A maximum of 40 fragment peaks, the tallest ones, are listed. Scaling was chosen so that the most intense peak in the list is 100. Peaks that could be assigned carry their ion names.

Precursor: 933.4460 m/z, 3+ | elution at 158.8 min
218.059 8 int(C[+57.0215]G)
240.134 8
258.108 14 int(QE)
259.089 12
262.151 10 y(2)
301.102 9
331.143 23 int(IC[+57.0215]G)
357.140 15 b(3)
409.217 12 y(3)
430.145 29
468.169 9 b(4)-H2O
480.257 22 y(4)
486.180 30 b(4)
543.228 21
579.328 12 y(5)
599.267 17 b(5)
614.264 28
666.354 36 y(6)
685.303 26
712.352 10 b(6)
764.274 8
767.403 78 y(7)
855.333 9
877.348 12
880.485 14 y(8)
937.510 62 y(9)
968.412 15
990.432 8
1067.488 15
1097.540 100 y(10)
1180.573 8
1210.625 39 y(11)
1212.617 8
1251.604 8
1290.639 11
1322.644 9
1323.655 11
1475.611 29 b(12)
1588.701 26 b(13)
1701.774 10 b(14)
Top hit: [+42.0106]-ADQELLM[+15.9949]YSHDNIIC[+57.0215]GITSVAFSR [more likely than not]

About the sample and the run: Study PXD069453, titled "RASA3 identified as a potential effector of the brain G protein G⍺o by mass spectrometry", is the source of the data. This sample is of Mus musculus origin. Conditions of this sample: material: whole brain lysate immunoprecipitate; treatment: anti-Gαo IP, GDP; dose: 100 µM nucleotide; extract: gel plug in-gel tryptic digest. Digestion enzyme: trypsin. Acquisition was done on Q Exactive Plus.